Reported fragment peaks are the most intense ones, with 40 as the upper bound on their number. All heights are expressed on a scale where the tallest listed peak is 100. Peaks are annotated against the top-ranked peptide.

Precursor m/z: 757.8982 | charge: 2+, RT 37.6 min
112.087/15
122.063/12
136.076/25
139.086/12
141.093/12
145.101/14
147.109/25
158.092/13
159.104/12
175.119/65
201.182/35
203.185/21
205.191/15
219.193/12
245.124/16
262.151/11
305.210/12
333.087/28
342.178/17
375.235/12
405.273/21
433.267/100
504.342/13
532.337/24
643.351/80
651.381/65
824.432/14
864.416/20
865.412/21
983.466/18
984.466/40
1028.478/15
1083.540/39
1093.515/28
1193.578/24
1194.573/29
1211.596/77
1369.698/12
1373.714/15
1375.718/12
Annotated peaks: 112.087 [immonium R-NH3], 136.076 [immonium Y], 158.092 [y1-NH3], 175.119 [y1], 245.124 [y2-NH3], 262.151 [y2], 305.210 [cleaved tag], 333.087 [internal C(cam)GD], 375.235 [y3], 405.273 [a1], 433.267 [b1], 504.342 [a2], 532.337 [b2], 651.381 [y5], 864.416 [b5], 865.412 [b5 isotope], 983.466 [y8]
Best match: (itraq8)-QVC(cam)GDYLLSR 99%
Modifications: an iTRAQ 8-plex tag on the N-terminus and carbamidomethylation on C3
Molecular formula: C58[13C]7H107N18[15N]O20S
Calculated mass: 1513.7866 Da
Cleavages seen: 6 of 9
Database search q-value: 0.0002
From protein: Influenza virus NS1A binding protein (IVNS1ABP, A0A8C2Y4G3)
Protein's organism: Capra hircus
Order not shown by the fragments: C3-D5, Y6-L7

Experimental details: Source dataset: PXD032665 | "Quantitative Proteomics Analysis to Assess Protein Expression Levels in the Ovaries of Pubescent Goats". Sample from Capra hircus. The sample: strain: Anhui white goat; material: ovary; itraq mix: prepubertal and pubertal ovaries. The protease here was trypsin. Instrument of acquisition: Q Exactive HF.